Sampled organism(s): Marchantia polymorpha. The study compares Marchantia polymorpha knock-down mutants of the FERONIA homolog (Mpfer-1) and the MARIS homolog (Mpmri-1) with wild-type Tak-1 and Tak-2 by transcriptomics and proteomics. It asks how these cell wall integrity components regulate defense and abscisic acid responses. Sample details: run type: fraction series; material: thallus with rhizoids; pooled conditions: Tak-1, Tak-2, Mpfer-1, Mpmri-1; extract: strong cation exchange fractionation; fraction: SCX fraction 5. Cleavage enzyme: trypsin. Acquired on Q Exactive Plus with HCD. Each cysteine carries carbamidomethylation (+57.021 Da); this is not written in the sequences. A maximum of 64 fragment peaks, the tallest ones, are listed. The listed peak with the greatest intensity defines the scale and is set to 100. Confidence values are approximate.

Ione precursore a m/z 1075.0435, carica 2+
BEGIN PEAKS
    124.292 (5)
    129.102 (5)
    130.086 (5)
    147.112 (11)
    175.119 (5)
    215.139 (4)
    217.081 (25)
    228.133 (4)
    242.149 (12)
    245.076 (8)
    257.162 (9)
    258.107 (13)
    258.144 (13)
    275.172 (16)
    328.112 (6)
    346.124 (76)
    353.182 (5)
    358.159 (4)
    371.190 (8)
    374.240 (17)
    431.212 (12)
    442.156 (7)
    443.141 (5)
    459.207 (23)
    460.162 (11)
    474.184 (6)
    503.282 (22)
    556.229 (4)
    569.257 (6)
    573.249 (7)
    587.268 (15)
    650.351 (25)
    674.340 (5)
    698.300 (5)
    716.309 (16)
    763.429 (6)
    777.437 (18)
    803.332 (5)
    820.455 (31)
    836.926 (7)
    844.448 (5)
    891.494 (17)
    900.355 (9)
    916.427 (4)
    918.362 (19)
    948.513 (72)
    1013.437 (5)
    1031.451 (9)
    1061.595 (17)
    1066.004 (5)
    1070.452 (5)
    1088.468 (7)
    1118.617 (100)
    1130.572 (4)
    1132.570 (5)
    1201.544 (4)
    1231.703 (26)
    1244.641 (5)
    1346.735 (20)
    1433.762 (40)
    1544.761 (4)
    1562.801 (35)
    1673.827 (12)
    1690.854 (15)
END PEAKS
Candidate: TDEIQESDIGLGAGLFEVQK [90%]
Molecular formula: C93H149N23O35; Precursor error: +6.4 ppm; Share of listed intensity explained: 88%; Bonds covered: 18 of 19; Order taken from the database: T1-D2
Peak annotations:
- y(1)-18, 129.102
- y(1)-17, 130.086
- y(1), 147.112
- b(2), 217.081
- internal VQ, 228.133
- internal IQ, 242.149
- internal DE, 245.076
- y(2)-18, 257.162
- internal QE, 258.107
- y(2)-17, 258.144
- y(2), 275.172
- b(3)-18, 328.112
- b(3), 346.124
- internal EIQ-18, 353.182
- internal DEI, 358.159
- internal EIQ, 371.190
- y(3), 374.240
- a(4), 431.212
- b(4), 459.207
- y(4), 503.282
- b(5)-18, 569.257
- b(5), 587.268
- y(5), 650.351
- b(6)-18, 698.300
- b(6), 716.309
- y(6), 763.429
- b(7), 803.332
- y(7), 820.455
- y(16)-18(2+), 836.926
- y(8), 891.494
- b(8)-18, 900.355
- b(8), 918.362
- y(9), 948.513
- b(9)-18, 1013.437
- b(9), 1031.451
- y(10), 1061.595
- b(10)-18, 1070.452
- b(10), 1088.468
- y(11), 1118.617
- b(11), 1201.544
- y(12), 1231.703
- y(13), 1346.735
- y(14), 1433.762
- y(15), 1562.801
- y(16)-17, 1673.827
- y(16), 1690.854